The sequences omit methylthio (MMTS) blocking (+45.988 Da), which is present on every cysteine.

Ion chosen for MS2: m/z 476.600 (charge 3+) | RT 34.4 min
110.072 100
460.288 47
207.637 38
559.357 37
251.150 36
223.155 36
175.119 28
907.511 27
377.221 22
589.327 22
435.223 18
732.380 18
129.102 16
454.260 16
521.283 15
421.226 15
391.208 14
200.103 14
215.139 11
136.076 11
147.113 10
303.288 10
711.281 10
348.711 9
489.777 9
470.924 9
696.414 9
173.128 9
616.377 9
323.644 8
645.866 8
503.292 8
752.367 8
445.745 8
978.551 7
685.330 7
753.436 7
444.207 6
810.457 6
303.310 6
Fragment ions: y1 +R (175.119), y4 +VVS (460.288), y5 +V (559.357), y6 +H (696.414), y6²⁺ (348.711), y7 +N (810.457), y8 +P (907.511), y8²⁺ (454.260), y9 +A (978.551), y9²⁺ (489.777), y11²⁺ +AQ (589.327), y12²⁺ +L (645.866), b2 +HL (251.150), b5 +AQA (521.283), b7 +PN (732.380), b8²⁺ +H (435.223), y8-NH3²⁺ (445.745), a2 (223.155), parent-NH3³⁺ (470.924), internal-AQ (200.103), immonium H (110.072)
Proposed peptide: HLAQAPNHVVVSR 99%
PTMs: none
Monoisotopic mass: 1426.7793 Da
Intensity explained: 68%
Backbone bonds with an ion: 9 of 12
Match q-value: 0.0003
Measured neutral mass: 1426.778 Da
Peptide ends: one end was not made by the enzyme
Order taken from the database: A3-Q4, V10-S12

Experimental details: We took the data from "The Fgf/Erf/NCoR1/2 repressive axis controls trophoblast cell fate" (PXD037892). Organism: Mus musculus. Conditions of this sample: strain: TSGFP trophoblast stem cell line; material: trophoblast stem cells; genotype: Tbl1x-3xFlag overexpression; treatment: PD0325901; dose: 3 µM; extract: anti-FLAG co-immunoprecipitation of nuclear extract, on-bead digest; method: Q Exactive HF. Protein cleavage by trypsin. Fragmented by HCD.